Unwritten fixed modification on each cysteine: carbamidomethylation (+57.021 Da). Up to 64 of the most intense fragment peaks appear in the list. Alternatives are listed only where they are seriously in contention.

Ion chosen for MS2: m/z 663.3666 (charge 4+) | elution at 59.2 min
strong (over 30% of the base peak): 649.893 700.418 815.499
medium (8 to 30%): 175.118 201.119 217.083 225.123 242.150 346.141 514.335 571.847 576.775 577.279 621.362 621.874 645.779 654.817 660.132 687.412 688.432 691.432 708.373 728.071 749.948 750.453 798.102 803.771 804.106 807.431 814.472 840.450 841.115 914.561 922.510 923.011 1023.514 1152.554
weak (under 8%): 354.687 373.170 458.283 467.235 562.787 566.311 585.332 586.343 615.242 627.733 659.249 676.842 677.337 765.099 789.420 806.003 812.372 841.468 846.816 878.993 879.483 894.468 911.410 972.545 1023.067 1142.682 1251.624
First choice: LQVEHTVSEEVTGVDLVKTQLAVR
Estimated confidence: 99%
Mods: none | Elemental formula: C115H196N32O39 | Calculated monoisotopic mass: 2649.4337 Da | Backbone bonds with an ion: 13 of 23 | Neutral mass: 2649.437 Da | Order taken from the database: L1-Q2, V3-T6, G13-V14, L16-V17, T19-V23
Fragment matches: 175.118 -> y1, 217.083 -> internal-SE, 225.123 -> b2-NH3, 242.150 -> b2, 354.687 -> b6++, 373.170 -> internal-TGVD, 514.335 -> y9++, 571.847 -> y10++, 576.775 -> b10++, 577.279 -> b10++ isotope, 649.893 -> y12++, 676.842 -> b12++, 687.412 -> y6, 700.418 -> y13++, 708.373 -> b6, 749.948 -> y14++, 750.453 -> y14++ isotope, 789.420 -> b7-H2O, 803.771 -> y22+++, 804.106 -> y22+++ isotope, 807.431 -> b7, 814.472 -> y15++, 815.499 -> y7, 878.993 -> y16++, 894.468 -> b8, 922.510 -> y17++, 923.011 -> y17++ isotope, 1023.514 -> b9, 1142.682 -> y10, 1152.554 -> b10, 1251.624 -> b11

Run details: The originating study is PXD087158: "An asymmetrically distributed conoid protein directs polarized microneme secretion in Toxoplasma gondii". Taxon: Toxoplasma gondii ME49. The sample was digested using trypsin.